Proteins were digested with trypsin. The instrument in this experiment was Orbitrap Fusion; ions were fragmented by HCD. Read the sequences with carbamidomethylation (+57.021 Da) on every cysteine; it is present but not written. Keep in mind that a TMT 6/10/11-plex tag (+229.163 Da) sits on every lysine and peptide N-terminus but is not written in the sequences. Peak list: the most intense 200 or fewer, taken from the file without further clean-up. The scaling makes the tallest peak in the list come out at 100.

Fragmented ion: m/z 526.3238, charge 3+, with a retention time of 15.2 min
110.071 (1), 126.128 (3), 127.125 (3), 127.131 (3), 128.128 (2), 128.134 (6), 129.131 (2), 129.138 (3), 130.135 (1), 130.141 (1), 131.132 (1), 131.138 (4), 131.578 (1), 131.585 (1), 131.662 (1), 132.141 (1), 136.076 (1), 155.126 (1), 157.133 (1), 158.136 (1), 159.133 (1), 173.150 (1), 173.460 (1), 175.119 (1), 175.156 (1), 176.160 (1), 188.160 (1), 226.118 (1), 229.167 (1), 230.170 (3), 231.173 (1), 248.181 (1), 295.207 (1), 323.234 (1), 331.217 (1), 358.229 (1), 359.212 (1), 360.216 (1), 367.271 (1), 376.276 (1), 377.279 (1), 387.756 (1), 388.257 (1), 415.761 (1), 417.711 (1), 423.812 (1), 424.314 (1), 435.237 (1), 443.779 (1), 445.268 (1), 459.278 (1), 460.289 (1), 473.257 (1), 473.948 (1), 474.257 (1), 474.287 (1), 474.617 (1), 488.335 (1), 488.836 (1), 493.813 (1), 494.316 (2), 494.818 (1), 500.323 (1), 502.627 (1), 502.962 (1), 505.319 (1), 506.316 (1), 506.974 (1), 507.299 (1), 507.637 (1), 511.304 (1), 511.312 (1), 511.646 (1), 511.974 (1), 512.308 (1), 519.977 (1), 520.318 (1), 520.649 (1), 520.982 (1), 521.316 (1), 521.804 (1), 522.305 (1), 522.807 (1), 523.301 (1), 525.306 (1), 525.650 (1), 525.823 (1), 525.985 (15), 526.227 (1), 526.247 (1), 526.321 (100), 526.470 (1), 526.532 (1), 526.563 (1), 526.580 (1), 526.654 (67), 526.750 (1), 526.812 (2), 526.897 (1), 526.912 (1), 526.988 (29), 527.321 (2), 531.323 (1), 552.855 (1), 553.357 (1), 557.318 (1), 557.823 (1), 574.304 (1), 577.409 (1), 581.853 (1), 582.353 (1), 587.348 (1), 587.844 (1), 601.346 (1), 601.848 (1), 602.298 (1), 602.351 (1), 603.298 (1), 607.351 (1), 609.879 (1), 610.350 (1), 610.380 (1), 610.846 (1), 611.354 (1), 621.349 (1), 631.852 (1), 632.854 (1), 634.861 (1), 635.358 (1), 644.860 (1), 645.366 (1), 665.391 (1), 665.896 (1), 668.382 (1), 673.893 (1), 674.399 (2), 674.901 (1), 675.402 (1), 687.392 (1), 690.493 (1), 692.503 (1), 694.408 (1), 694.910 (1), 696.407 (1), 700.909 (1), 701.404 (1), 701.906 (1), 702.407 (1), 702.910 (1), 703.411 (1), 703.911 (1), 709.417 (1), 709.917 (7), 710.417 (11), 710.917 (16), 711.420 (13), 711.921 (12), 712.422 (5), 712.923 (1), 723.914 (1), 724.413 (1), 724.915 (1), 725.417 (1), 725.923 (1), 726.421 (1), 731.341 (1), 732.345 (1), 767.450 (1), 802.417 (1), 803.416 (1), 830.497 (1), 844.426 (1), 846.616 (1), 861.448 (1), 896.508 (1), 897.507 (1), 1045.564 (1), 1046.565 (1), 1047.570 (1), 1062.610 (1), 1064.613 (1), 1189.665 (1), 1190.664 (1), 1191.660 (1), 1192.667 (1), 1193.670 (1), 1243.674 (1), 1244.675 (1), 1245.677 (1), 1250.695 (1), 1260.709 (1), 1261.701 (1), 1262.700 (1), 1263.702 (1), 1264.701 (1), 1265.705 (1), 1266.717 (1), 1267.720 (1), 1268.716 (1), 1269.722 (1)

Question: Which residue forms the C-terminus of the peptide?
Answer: K, that is, lysine.

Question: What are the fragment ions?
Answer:
y1 +K: 376.276
y2²⁺ +K: 367.271
y3 +L: 846.616
y3²⁺: 423.812
y4²⁺ +E: 488.335
y5²⁺ +E: 552.855
y6²⁺ +N: 609.879
b1 +E: 359.212
b2 +N: 473.257
b3 +E: 602.298
b4 +E: 731.341
b5 +L: 844.426
b6²⁺ +K: 601.346
a1: 331.217
a3: 574.304
parent-H2O³⁺: 520.318
parent-NH3³⁺: 520.649
parent³⁺: 526.321
whole tag: 230.170
reporter ion: 126.128
reporter ion: 127.125
reporter ion: 127.131
reporter ion: 128.128
reporter ion: 128.134
reporter ion: 129.131
reporter ion: 129.138
reporter ion: 130.135
reporter ion: 130.141
reporter ion: 131.132
reporter ion: 131.138
whole tag M+1: 231.173
b1 M+1: 360.216
y1 M+1: 377.279
y3²⁺ M+1: 424.314
b2 M+1: 474.257
y4²⁺ M+1: 488.836
parent-NH3³⁺ M+1: 520.982
parent-NH3³⁺ M+2: 521.316
y5²⁺ M+1: 553.357
b6²⁺ M+1: 601.848
b6²⁺ M+2: 602.351
b3 M+1: 603.298
y6²⁺ M+1: 610.380
b4 M+1: 732.345

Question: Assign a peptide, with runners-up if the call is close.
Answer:
1) ENEELKK 0.99

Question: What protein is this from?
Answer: Speriolin (SPATC1, Q76KD6), residues 20 to 26.